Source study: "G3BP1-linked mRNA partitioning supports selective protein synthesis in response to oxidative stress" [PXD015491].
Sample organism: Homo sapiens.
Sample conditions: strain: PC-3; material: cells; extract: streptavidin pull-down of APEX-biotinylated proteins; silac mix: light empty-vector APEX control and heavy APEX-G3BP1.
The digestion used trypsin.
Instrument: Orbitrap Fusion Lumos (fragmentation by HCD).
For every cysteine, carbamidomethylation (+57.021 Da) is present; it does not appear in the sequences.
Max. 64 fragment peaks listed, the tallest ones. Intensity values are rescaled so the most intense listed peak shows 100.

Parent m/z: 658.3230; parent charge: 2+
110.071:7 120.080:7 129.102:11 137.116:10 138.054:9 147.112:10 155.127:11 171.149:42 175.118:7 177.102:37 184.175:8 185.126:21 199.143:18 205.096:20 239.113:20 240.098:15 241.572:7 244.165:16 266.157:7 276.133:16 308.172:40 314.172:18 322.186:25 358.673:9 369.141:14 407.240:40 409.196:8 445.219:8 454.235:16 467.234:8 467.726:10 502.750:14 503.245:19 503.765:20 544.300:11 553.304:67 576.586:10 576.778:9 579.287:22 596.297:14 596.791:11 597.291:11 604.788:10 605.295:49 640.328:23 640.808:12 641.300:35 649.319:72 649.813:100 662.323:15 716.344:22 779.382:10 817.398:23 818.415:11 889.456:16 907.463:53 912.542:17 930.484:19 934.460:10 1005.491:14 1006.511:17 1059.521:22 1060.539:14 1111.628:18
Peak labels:
- Imm-H, 110.071
- y1, 185.126
- b2-H2O, 239.113
- b2-NH3, 240.098
- y2, 322.186
- y5^2, 358.673
- b3-NH3, 369.141
- y6^2, 409.196
- y4, 579.287
- precursor-H2O^2, 649.319
- precursor-NH3^2, 649.813
- y5, 716.344
- y6, 817.398
- y7, 930.484
- y8, 1059.521
Proposed peptide: QQELTHQEHR(+10.01) (prob. 0.99)
Formula: C47[13C]6H84N16[15N]4O19
Monoisotopic mass: 1314.6304 Da
Explained intensity: 31%
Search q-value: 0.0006
Residues the ladder does not order: Q7-E8